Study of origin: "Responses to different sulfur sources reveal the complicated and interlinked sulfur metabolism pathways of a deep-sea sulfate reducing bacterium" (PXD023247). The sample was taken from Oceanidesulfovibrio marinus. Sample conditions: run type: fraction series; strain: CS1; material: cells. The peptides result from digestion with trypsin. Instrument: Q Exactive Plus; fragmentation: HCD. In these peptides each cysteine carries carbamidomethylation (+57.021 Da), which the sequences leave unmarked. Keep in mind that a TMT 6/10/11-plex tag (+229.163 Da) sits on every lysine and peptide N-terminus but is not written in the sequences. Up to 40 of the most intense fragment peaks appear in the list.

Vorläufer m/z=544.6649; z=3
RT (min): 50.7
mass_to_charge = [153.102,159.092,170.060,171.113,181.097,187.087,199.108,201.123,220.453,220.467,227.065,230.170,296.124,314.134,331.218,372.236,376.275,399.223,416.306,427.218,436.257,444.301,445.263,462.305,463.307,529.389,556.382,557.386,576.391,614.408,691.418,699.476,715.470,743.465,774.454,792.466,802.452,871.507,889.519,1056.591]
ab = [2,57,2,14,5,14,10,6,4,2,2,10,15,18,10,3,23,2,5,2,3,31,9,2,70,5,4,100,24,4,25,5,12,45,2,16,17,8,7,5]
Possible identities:
1. TILWPTDLSK [99%]
Chemical formula: C71[13C]8H128N14[15N]2O20 | Precursor mass error: +1.8 ppm | Protein match: Universal stress protein (DQK91_15740, A0A6P1ZDY6) | Precursor neutral mass: 1630.973 Da | Order not fixed by the main ion series: none
Fragment annotation: 557.39 [b3], 463.31 [y2], 159.09 [imm(W)], 743.47 [b4], 444.30 [b2], 691.42 [y4], 576.39 [y3], 376.28 [y1], 314.13 [int(PTD)], 792.47 [y5], 296.12 [int(PTD-H2O)], 171.11 [int(PT-CO)], 715.47 [a4], 230.17 [intact tag], 199.11 [int(PT)], 331.22 [b1], 445.26 [y6²⁺], 871.51 [y6-H2O], 889.52 [y6], 201.12 [int(LS)], 181.10 [int(PT-H2O)], 529.39 [a3], 1056.59 [b7], 416.31 [a2], 436.26 [y6-H2O²⁺], 427.22 [int(PTDL)], 774.45 [y5-H2O]